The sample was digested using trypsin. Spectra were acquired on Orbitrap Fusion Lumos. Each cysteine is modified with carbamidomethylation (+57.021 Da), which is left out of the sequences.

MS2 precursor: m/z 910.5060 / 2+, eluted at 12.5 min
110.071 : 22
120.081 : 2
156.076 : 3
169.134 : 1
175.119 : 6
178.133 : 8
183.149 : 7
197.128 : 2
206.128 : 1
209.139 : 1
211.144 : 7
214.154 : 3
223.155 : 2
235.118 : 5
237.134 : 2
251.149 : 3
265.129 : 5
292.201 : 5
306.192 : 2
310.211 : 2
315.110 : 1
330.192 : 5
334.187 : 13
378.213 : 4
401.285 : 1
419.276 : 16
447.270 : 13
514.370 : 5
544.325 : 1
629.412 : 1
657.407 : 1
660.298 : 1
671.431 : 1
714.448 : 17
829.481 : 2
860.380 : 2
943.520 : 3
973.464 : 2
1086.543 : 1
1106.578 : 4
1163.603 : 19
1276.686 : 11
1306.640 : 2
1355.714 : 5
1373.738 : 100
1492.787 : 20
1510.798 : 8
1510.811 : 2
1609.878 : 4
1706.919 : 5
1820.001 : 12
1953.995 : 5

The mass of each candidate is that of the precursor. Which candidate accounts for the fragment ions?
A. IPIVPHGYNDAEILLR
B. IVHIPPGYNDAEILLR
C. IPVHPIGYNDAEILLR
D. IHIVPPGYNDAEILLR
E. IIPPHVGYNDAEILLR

Candidate C, IPVHPIGYNDAEILLR.

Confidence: confident
Annotated peaks: 1373.74 is y12, 110.07 is imm H, 1492.79 is y13-H2O, 1163.60 is y10, 714.45 is y6, 419.28 is a4, 447.27 is b4, 334.19 is internal PVH, 1820.00 is p, 1276.69 is y11, 1510.80 is y13, 211.14 is b2, 183.15 is a2, 175.12 is y1, 235.12 is internal HP, 1706.92 is y15, 292.20 is b3-H2O, 514.37 is y4, 1609.88 is y14, 943.52 is y8, 237.13 is internal VH, 310.21 is b3, 829.48 is y7, 197.13 is internal PV, 1306.64 is b12, 660.30 is internal PIGYND, 401.29 is y3, 544.33 is b5, 629.41 is a6, 209.14 is internal VH-CO, 657.41 is b6, 169.13 is internal PV-CO